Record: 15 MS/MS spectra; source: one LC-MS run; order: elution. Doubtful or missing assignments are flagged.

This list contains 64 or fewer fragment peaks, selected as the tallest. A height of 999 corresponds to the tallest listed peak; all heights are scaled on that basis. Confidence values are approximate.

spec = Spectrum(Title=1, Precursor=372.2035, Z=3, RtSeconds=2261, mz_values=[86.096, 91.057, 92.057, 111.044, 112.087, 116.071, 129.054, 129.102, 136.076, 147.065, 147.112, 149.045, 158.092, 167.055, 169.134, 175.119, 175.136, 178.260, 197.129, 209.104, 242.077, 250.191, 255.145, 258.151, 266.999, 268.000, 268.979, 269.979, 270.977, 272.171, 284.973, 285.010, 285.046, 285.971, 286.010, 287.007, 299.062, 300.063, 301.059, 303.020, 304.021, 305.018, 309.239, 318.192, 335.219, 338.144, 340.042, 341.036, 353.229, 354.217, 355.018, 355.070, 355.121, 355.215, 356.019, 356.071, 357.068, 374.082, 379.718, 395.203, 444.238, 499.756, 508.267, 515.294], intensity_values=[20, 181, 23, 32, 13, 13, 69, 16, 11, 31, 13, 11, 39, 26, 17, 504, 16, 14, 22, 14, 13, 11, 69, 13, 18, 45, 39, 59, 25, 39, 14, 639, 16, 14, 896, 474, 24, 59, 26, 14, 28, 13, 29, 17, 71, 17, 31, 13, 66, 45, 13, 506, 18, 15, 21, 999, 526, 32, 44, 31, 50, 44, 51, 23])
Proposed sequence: VQESRPGSVR
Estimated confidence: 0.90
Also possible: none found
Calculated mass: 1113.5891 Da; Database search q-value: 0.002
Explained peaks: {"y1": 175.119, "y5": 515.294, "y5++": 258.151, "y7++": 379.718, "y8++": 444.238, "y9++": 508.267, "y1-NH3": 158.092, "y9-NH3++": 499.756, "imm. R-NH3": 112.087}

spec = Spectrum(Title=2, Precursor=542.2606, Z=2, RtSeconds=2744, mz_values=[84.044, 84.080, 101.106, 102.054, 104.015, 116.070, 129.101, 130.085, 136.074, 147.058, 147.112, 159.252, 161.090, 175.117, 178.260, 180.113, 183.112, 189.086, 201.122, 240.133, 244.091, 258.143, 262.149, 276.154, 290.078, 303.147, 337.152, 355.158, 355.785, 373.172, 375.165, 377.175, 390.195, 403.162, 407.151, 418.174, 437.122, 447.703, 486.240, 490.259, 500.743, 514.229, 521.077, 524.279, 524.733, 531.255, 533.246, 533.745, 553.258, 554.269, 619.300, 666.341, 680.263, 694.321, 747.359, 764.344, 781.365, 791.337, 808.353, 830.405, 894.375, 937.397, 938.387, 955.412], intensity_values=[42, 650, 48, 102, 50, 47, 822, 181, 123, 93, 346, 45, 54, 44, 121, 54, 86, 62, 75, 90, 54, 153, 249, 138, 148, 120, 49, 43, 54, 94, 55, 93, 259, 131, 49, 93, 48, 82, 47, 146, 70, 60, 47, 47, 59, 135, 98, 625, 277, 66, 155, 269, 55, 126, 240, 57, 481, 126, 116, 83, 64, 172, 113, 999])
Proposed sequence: KC[+71.0371]DIYNEK
Estimated confidence: 0.90
Also possible: none found
Explained peaks: {"y1": 147.112, "y2": 276.154, "y3": 390.195, "y4": 553.258, "y5": 666.341, "y6": 781.365, "y7": 955.412, "b2": 303.147, "b3": 418.174, "b4": 531.255, "b5": 694.321, "b6": 808.353, "b7": 937.397, "y1-H2O": 129.101, "y1-NH3": 130.085, "y2-H2O": 258.143, "y3-NH3": 373.172, "y6-NH3": 764.344, "y7-NH3": 938.387, "b4-NH3": 514.229, "b6-NH3": 791.337, "a1": 101.106, "parent-H2O++": 533.246, "parent-NH3++": 533.745, "NE internal": 244.091, "C[+71.0371]D internal": 290.078, "C[+71.0371]DI internal": 403.162, "YNE internal": 407.151, "imm. E-H2O": 84.044, "imm. K-NH3": 84.080, "imm. E": 102.054, "imm. Y": 136.074}

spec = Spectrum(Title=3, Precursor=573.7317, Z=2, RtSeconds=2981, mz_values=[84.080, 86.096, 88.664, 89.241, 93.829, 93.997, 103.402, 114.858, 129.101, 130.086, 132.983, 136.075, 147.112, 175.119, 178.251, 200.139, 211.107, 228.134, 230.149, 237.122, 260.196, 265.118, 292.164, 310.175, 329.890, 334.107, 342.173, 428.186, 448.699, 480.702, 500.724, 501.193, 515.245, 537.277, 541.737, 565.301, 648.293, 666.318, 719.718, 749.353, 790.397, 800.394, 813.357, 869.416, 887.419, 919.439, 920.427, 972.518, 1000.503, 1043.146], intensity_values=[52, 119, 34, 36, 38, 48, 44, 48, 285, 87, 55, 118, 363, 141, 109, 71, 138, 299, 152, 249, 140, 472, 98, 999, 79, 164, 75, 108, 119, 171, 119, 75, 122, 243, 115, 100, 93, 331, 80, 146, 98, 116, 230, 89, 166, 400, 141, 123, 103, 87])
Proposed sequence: ADM[+15.9949]M[+15.9949]ESQFR
Estimated confidence: 0.99
Also possible: none found
Calculated mass: 1145.4481 Da; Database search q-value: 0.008
Explained peaks: {"y1": 175.119, "y4": 537.277, "y5": 666.318, "y6": 813.357, "y7++": 480.702, "b3": 334.107, "y6-CH4SO": 749.353, "y7-CH4SO++": 448.699}

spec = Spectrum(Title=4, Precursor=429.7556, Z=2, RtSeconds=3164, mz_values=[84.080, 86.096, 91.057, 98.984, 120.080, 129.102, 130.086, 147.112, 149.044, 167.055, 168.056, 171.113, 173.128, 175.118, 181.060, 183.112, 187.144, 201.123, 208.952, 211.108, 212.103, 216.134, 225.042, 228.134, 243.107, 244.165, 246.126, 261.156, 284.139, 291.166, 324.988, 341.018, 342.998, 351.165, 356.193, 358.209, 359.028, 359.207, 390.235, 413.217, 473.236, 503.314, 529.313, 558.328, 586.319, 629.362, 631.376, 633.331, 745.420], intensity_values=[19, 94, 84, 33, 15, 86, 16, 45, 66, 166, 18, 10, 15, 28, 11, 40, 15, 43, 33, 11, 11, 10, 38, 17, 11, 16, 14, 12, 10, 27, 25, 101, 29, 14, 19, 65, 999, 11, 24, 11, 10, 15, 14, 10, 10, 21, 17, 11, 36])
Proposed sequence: INQLVGSK
Estimated confidence: 0.90
Also possible: none found
Calculated mass: 857.4971 Da; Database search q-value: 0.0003
Explained peaks: {"y1": 147.112, "y3": 291.166, "y4": 390.235, "y5": 503.314, "y6": 631.376, "y7": 745.420, "b2": 228.134, "b3": 356.193, "y1-H2O": 129.102, "y1-NH3": 130.086, "y2-H2O": 216.134, "b2-NH3": 211.108, "imm. K-NH3": 84.080, "imm. L/I": 86.096}

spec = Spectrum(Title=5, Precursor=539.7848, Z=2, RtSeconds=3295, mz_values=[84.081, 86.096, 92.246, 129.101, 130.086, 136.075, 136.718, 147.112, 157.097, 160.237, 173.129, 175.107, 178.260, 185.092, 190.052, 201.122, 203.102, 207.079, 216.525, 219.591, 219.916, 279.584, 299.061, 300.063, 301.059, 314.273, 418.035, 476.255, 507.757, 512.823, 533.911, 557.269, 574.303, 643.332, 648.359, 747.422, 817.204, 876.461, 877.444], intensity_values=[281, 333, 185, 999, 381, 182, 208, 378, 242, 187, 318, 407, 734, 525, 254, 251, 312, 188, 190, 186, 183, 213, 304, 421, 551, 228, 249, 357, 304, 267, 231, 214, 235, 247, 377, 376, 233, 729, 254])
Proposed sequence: TTEVVSEVSK
Estimated confidence: 0.90
Also possible: none found
Calculated mass: 1077.5554 Da; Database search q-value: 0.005
Explained peaks: {"y1": 147.112, "y6": 648.359, "y7": 747.422, "y8": 876.461, "b2": 203.102, "y1-H2O": 129.101, "y1-NH3": 130.086, "b2-H2O": 185.092, "a2": 175.107, "imm. K-NH3": 84.081}

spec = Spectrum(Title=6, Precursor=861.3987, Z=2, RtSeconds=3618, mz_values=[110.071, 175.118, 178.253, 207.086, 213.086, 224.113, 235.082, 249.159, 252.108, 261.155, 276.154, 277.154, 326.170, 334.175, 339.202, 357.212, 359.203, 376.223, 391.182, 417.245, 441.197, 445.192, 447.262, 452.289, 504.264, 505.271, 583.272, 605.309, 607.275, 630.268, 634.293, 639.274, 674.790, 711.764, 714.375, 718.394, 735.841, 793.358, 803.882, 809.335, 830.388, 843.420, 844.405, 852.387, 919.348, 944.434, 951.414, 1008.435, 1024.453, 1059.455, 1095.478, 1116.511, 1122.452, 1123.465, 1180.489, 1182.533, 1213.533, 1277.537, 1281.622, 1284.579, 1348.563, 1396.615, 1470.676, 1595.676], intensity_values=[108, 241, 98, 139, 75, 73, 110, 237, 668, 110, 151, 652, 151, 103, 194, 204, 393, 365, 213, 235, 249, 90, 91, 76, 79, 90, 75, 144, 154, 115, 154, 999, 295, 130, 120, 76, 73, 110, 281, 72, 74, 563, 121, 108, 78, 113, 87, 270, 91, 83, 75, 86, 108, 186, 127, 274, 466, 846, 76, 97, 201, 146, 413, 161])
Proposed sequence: HNPQEC[+71.0371]LDNPELNK
Estimated confidence: 0.90
Also possible: none found
Explained peaks: {"y2": 261.155, "y6": 714.375, "y12": 1470.676, "y12++": 735.841, "b2": 252.108, "b8": 1008.435, "b9": 1122.452, "b11": 1348.563, "b11++": 674.790, "y3-NH3": 357.212, "b2-NH3": 235.082, "a2": 224.113, "parent-H2O++": 852.387, "imm. H": 110.071}

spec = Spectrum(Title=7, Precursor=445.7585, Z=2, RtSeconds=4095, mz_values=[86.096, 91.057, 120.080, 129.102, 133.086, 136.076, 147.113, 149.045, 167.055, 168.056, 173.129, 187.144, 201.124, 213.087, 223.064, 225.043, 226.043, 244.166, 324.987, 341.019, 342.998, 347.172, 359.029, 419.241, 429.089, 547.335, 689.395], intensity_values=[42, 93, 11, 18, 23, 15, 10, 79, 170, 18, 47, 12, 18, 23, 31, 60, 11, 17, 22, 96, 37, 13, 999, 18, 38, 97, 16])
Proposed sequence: [+42.0106]-STIPFRK
Estimated confidence: 0.90
Also possible: none found
Calculated mass: 889.5022 Da; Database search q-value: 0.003
Explained peaks: {"y1": 147.113, "y4": 547.335, "y1-H2O": 129.102, "b2-H2O": 213.087, "imm. L/I": 86.096, "imm. F": 120.080}

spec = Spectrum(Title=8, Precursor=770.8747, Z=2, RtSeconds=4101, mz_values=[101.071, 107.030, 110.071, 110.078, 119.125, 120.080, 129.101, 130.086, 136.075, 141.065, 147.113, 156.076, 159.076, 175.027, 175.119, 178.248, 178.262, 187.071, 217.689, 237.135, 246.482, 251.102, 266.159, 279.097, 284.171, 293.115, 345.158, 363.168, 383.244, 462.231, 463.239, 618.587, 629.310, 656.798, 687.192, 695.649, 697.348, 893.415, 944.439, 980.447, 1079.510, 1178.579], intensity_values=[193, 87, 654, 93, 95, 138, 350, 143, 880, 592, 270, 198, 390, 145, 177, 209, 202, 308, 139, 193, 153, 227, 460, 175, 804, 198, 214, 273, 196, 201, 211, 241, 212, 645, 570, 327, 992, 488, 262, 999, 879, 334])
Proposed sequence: FSQVVSSC[+71.0371]ETLNR
Estimated confidence: 0.90
Also possible: none found
Explained peaks: {"y1": 175.119, "y7": 893.415, "y8": 980.447, "y9": 1079.510, "y10": 1178.579, "y12++": 697.348, "b3": 363.168, "b4": 462.231, "b3-H2O": 345.158, "imm. Q": 101.071, "imm. F": 120.080}

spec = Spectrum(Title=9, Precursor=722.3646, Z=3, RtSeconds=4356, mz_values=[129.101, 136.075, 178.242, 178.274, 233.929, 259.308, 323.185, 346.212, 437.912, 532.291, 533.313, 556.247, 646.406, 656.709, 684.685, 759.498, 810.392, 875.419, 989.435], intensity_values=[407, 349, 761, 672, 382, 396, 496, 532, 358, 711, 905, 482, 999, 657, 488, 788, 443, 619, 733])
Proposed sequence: KGHPIIIC[+71.0371]NENDEVWAQK
Estimated confidence: 0.90
Also possible: none found
Explained peaks: {"y3": 346.212, "y4": 532.291, "y7": 875.419, "b3": 323.185, "b5": 533.313, "b6": 646.406, "b7": 759.498}

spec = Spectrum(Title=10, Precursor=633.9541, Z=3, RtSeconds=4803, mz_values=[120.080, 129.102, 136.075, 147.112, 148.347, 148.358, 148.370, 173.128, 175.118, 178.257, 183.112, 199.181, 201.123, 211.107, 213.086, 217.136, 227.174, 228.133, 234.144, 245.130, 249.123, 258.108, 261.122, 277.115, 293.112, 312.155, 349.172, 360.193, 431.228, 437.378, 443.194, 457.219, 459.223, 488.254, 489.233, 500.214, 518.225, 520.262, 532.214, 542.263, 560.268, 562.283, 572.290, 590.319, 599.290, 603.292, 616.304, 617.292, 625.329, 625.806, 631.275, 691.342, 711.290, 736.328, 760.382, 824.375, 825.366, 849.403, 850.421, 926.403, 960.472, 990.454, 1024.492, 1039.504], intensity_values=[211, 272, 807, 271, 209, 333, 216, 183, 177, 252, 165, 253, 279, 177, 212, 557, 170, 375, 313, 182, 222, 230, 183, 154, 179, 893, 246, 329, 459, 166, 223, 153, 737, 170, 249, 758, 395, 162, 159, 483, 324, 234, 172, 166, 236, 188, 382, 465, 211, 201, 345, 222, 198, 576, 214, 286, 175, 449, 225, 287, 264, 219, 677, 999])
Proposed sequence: VC[+71.0371]DIEYEQLC[+71.0371]NVDSK
Estimated confidence: 0.90
Also possible: none found
Explained peaks: {"y1": 147.112, "y2": 234.144, "y3": 349.172, "y5": 562.283, "y6": 736.328, "b5": 631.275, "y1-H2O": 129.102, "imm. Y": 136.075}

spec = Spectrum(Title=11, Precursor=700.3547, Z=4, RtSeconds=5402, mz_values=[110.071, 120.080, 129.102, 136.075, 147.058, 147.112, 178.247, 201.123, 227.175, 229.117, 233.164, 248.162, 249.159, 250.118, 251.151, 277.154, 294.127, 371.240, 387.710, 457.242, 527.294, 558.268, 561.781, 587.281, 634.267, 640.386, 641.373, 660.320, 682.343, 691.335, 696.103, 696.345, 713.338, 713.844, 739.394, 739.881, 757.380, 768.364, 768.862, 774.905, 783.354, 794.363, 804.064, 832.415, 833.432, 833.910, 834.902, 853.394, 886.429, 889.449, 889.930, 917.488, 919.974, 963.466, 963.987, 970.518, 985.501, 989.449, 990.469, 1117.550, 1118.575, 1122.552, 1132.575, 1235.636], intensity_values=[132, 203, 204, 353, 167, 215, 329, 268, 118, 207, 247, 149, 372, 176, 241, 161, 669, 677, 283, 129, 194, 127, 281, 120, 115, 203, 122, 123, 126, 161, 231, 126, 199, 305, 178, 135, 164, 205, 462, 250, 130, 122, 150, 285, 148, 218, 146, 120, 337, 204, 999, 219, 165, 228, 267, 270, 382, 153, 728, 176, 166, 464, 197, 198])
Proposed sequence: LYLHLYNTNLQNGHDLDFHELTK
Estimated confidence: 0.99
Also possible: none found
Calculated mass: 2797.3824 Da; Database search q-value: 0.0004
Explained peaks: {"y1": 147.112, "y2": 248.162, "y6++": 387.710, "y7": 889.449, "y9": 1117.550, "y12++": 713.338, "y14++": 833.910, "b2": 277.154, "b4": 527.294, "b5": 640.386, "b7": 917.488, "b9": 1132.575, "y1-H2O": 129.102, "y6-NH3": 757.380, "y8-NH3": 985.501, "y13-H2O++": 768.364, "y13-NH3++": 768.862, "b14-H2O++": 832.415, "b15-H2O++": 889.930, "a2": 249.159, "TNLQ internal": 457.242, "imm. H": 110.071, "imm. F": 120.080, "imm. Y": 136.075, "y12++ M+1": 713.844}

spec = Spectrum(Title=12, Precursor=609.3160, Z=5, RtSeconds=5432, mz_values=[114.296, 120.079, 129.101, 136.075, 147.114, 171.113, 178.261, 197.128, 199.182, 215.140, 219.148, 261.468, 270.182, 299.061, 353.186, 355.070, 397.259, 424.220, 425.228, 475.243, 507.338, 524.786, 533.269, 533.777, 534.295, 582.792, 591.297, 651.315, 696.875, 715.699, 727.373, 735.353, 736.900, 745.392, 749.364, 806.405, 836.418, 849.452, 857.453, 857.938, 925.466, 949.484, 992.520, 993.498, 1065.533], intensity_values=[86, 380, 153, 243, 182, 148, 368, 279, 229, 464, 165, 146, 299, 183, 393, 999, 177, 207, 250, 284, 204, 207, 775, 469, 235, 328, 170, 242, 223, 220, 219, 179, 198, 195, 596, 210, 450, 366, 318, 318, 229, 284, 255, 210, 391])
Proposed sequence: EIQAVKDDPAAHITLEFVSESDIHHLK
Estimated confidence: 0.60
Also possible: none found
Explained peaks: {"y1": 147.114, "y3": 397.259, "y7": 849.452, "y7++": 425.228, "y9": 1065.533, "y9++": 533.269, "b14++": 745.392, "y1-H2O": 129.101, "b3-H2O": 353.186, "b4-H2O": 424.220, "b16-H2O++": 857.453, "b16-NH3++": 857.938, "a2": 215.140, "imm. F": 120.079}

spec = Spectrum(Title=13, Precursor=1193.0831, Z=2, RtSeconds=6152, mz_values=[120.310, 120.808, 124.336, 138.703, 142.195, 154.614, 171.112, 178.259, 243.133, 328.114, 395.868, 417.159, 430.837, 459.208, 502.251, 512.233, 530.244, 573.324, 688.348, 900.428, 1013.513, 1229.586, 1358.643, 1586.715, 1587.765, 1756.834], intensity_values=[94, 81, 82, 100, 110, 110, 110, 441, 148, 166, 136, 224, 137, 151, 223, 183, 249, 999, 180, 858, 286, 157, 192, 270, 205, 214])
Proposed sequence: ASEELVGIDLETDLPDDPTDLK
Estimated confidence: 0.90
Also possible: none found
Calculated mass: 2384.1482 Da; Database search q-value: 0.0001
Explained peaks: {"y5": 573.324, "y6": 688.348, "y8": 900.428, "y9": 1013.513, "y11": 1229.586, "y12": 1358.643, "y16": 1756.834, "b4": 417.159, "b5": 530.244, "b5-H2O": 512.233, "a5": 502.251, "GI internal": 171.112, "EL internal": 243.133, "PDD internal": 328.114, "SEEL internal": 459.208}

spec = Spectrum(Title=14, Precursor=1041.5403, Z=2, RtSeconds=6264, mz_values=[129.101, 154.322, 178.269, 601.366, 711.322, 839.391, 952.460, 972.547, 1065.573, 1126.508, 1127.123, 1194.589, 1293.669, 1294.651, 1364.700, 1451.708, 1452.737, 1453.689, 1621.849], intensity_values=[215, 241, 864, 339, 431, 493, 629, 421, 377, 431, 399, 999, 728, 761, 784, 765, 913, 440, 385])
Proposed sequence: LISM[+15.9949]GLSAVEIIQGYNMAR
Estimated confidence: 0.90
Also possible: none found
Calculated mass: 2081.0649 Da; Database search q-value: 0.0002
Explained peaks: {"y6": 711.322, "y7": 839.391, "y8": 952.460, "y10": 1194.589, "y11": 1293.669, "y12": 1364.700, "y13": 1451.708, "y15": 1621.849}

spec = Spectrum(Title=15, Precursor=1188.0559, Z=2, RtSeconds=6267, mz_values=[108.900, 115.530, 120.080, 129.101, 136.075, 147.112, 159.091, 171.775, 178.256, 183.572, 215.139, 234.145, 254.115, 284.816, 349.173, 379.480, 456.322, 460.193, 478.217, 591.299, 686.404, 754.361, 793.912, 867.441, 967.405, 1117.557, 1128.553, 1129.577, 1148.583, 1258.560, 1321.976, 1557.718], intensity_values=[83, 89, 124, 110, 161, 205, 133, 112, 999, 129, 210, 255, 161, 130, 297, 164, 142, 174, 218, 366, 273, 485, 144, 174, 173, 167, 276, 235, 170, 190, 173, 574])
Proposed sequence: ATSSGVDTVWNENFLYLEDSK
Estimated confidence: 0.90
Also possible: none found
Calculated mass: 2374.0965 Da; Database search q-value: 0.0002
Explained peaks: {"y1": 147.112, "y2": 234.145, "y3": 349.173, "y4": 478.217, "y5": 591.299, "y6": 754.361, "y7": 867.441, "y9": 1128.553, "y12": 1557.718, "y1-H2O": 129.101, "imm. F": 120.080, "imm. Y": 136.075, "imm. W": 159.091}

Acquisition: Sample conditions: organism: Saccharomyces cerevisiae. Digestion enzyme: trypsin. Fragmented by HCD.